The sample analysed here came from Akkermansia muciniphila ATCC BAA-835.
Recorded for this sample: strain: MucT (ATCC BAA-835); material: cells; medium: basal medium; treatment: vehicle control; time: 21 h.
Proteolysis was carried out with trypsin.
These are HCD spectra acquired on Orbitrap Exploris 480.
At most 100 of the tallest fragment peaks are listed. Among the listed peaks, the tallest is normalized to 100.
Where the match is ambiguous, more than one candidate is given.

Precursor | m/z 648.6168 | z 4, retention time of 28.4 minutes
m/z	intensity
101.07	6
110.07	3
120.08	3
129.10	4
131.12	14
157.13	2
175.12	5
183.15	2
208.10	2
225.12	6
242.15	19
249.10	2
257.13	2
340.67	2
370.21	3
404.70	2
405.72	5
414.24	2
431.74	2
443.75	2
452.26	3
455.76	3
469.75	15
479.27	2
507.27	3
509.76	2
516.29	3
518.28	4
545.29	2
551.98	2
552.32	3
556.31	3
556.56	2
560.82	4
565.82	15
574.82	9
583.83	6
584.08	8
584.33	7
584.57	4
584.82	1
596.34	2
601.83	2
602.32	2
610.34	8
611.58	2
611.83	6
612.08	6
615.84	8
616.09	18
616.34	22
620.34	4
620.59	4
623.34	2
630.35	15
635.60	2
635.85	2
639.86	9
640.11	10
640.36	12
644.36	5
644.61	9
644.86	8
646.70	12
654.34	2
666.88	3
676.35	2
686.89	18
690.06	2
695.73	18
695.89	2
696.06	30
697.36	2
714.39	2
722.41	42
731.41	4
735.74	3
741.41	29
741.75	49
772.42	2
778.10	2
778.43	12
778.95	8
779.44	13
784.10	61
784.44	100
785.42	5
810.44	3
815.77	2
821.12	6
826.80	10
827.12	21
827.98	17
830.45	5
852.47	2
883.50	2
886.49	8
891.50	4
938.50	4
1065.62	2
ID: LQQHFRQPLAIEVQPLRQFSR
ID confidence: 99%
Modifications: none
Chemical formula: C117H187N37O30
Theoretical neutral mass: 2590.4245 Da
Intensity explained: 71%
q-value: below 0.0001
Protein's organism: Akkermansia muciniphila
Order not fixed by the main ion series: P15-S20
Assignments:
* 101.07 = Imm-Q
* 110.07 = Imm-H
* 120.08 = Imm-F
* 175.12 = y1
* 225.12 = b2-NH3
* 242.15 = b2
* 257.13 = int QQ
* 370.21 = b3
* 405.72 = b6++
* 443.75 = y7-NH3++
* 452.26 = y7++
* 469.75 = b7++
* 479.27 = a4
* 507.27 = b4
* 509.76 = b8-NH3++
* 516.29 = y8++
* 518.28 = b8++
* 551.98 = y14+++
* 552.32 = y14+++ isotope
* 556.31 = y18++++
* 565.82 = y9++
* 574.82 = b9++
* 601.83 = b10-NH3++
* 602.32 = b10-NH3++ isotope
* 610.34 = b10++
* 620.34 = y20++++
* 620.59 = y20++++ isotope
* 630.35 = y10++
* 644.36 = prec-NH3++++
* 644.61 = prec-NH3++++ isotope
* 644.86 = prec-NH3++++ 2nd isotope
* 646.70 = y16+++
* 654.34 = b5
* 666.88 = b11++
* 676.35 = y5-NH3
* 686.89 = y11++
* 695.73 = y17+++
* 696.06 = y17+++ isotope
* 722.41 = y12++
* 731.41 = b12++
* 741.41 = y18+++
* 741.75 = y18+++ isotope
* 772.42 = b13-NH3++
* 778.95 = y13++
* 784.10 = y19+++
* 784.44 = y19+++ isotope
* 810.44 = b6
* 826.80 = y20+++
* 827.12 = y20+++ isotope
* 886.49 = y7-NH3
* 891.50 = y15++
* 938.50 = b7